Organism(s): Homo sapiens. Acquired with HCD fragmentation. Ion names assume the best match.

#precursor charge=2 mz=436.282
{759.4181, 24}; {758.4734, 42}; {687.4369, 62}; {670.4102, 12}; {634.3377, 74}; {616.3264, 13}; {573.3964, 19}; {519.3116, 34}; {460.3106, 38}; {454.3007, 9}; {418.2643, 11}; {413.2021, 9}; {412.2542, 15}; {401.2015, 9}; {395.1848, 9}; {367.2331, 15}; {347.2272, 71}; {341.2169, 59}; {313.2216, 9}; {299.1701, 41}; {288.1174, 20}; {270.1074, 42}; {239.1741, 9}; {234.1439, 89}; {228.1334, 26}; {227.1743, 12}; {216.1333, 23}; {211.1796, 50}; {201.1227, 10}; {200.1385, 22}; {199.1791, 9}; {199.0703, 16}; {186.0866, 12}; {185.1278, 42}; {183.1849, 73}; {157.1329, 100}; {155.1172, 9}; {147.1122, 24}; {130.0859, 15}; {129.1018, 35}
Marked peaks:
* 129.1018 = y1-H2O+
* 130.0859 = y1-NH3+
* 147.1122 = y1+
* 157.1329 = a2+
* 185.1278 = b2+
* 186.0866 = AN internal
* 199.1791 = LL-CO internal
* 200.1385 = NL-CO internal
* 201.1227 = LS internal
* 216.1333 = y2-H2O+
* 227.1743 = LL internal
* 228.1334 = NL internal
* 234.1439 = y2+
* 299.1701 = b3+
* 341.2169 = NLL internal
* 347.2272 = y3+
* 412.2542 = b4+
* 454.3007 = NLLL internal
* 460.3106 = y4+
* 573.3964 = y5+
* 670.4102 = y6-NH3+
* 687.4369 = y6+
* 758.4734 = y7+
Candidate: LANLLLSK
Confidence in the match: 0.99
Also possible: none
Formula: C40H74N10O11
Bonds covered: 7 of 7
Species: Homo sapiens
Precursor neutral mass: 870.549 Da
Residues whose order the peaks leave open: none